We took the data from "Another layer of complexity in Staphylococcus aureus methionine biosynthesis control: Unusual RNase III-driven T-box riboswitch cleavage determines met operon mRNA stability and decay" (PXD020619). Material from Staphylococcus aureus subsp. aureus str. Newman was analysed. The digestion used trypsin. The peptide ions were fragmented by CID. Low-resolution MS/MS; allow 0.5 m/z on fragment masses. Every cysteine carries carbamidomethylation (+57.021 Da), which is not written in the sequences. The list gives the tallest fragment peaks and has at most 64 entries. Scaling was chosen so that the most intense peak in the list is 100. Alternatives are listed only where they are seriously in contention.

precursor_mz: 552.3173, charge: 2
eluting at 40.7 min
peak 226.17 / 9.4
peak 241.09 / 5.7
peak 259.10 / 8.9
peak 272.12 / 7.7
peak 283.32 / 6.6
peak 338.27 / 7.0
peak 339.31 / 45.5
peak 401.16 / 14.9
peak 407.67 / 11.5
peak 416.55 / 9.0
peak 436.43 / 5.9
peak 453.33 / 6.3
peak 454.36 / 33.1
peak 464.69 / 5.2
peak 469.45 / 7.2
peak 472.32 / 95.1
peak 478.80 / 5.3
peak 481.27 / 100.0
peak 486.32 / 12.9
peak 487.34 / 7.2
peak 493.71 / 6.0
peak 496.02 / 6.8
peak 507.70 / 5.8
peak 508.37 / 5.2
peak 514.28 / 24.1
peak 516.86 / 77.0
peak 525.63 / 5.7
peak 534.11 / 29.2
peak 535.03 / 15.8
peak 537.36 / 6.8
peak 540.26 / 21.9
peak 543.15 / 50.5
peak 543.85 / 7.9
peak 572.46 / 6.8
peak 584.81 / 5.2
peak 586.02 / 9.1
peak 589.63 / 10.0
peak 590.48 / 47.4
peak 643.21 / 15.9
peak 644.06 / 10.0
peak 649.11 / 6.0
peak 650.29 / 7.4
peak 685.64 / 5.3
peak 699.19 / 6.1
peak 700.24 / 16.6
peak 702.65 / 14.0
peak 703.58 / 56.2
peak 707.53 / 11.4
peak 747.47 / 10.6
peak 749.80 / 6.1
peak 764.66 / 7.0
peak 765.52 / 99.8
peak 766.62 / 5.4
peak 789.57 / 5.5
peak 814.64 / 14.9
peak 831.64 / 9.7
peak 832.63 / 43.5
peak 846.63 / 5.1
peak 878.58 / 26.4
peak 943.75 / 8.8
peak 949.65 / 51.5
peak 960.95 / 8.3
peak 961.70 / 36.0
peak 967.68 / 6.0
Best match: AAEELK[Label:13C(6)15N(2)]DIAK[Label:13C(6)15N(2)]
Confidence: 99%
Runners-up: nothing close
Formula: C35[13C]12H82N8[15N]4O17
Theoretical neutral mass: 1102.6205 Da
Share of listed intensity explained: 63%
Backbone bonds with an ion: 9 of 9
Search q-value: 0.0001
Taxon: Staphylococcus aureus
Precursor neutral mass: 1102.620 Da
Order not fixed by the main ion series: none
Fragment ions:
481.27  y8++
765.52  b7
516.86  y9++
703.58  y6
949.65  b9
543.15  prec-H2O++
590.48  y5
339.31  y3
832.63  y7
961.70  y8
454.36  y4
878.58  b8
514.28  b5
401.16  b4
814.64  y7-H2O
486.32  a5
747.47  b7-H2O
226.17  y2
272.12  b3
572.46  y5-H2O
436.43  y4-H2O
766.62  b7 isotope
685.64  y6-H2O